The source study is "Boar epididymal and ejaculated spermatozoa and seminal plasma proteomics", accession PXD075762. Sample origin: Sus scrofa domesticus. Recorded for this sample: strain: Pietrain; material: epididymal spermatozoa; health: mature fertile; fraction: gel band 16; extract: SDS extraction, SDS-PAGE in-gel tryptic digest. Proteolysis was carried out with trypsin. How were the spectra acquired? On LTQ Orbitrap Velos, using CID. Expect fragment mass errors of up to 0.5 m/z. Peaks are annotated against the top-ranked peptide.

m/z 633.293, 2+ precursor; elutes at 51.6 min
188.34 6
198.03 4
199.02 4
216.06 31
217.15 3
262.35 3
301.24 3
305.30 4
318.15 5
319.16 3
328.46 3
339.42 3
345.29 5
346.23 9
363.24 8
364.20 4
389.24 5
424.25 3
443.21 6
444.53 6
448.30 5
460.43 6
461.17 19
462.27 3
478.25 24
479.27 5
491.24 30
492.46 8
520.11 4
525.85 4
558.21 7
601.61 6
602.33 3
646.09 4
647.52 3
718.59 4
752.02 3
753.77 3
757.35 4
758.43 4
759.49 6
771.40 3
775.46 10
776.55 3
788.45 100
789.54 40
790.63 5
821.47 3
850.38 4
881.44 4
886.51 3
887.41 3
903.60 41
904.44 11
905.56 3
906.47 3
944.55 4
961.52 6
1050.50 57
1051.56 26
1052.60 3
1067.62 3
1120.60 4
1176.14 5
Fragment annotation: y3 +GTK at 305.30, y4 +W at 491.24, y7 +PAE at 788.45, y8 +D at 903.60, y9 +F at 1050.50, b2 +TN at 216.06, b3 +F at 363.24, b4 +D at 478.25, b7 +PAE at 775.46, b8 +W at 961.52, y5-H2O at 602.33, y7-NH3 at 771.40, y8-NH3 at 886.51, b2-H2O at 198.03, b2-NH3 at 199.02, b3-H2O at 345.29, b4-NH3 at 461.17, b5-NH3 at 558.21, b7-H2O at 757.35, b7-NH3 at 758.43, b8-NH3 at 944.55, b3-NH3 or y6++ at 346.23, b4-NH3 13C at 462.27, b4 13C at 479.27, b7 13C at 776.55, y7 13C at 789.54, y8 13C at 904.44, y9 13C at 1051.56
Hits: {"TNFDPAEWGTK": "very strong, 99%"}
Formula: C57H80N14O19
Theoretical neutral mass: 1264.5724 Da
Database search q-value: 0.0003
Taxon: Sus scrofa
Order taken from the database: T1-N2, P5-E7, G9-K11